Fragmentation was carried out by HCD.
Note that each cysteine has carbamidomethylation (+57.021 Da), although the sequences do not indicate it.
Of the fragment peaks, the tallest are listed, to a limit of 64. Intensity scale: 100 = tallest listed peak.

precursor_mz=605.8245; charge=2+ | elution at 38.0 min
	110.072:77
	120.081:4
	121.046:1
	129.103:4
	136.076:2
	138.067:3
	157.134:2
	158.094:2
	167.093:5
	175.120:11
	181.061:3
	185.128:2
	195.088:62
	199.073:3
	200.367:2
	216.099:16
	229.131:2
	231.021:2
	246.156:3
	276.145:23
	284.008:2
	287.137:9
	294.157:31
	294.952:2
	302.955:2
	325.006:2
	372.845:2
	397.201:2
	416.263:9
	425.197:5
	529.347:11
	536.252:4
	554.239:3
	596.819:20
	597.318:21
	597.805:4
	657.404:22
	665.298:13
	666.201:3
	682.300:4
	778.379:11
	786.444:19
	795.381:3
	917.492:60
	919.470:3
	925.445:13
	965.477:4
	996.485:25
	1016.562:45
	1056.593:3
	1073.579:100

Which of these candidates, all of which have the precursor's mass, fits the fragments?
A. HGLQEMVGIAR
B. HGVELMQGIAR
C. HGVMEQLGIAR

Candidate C: HGVMEQLGIAR. Series b and y, matched ions: 8 for A, 10 for B and 16 for C.

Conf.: 99%
Ions assigned: 110.072 (imm. H) | 157.134 (internal IA-CO) | 158.094 (y1-NH3) | 167.093 (a2) | 175.120 (y1) | 185.128 (internal IA) | 195.088 (b2) | 229.131 (y2-NH3) | 246.156 (y2) | 276.145 (b3-H2O) | 294.157 (b3) | 397.201 (a4) | 416.263 (y4) | 425.197 (b4) | 529.347 (y5) | 554.239 (b5) | 596.819 (precursor-H2O++) | 597.318 (precursor-NH3++) | 657.404 (y6) | 682.300 (b6) | 786.444 (y7) | 795.381 (b7) | 917.492 (y8) | 965.477 (b9) | 1016.562 (y9) | 1073.579 (y10)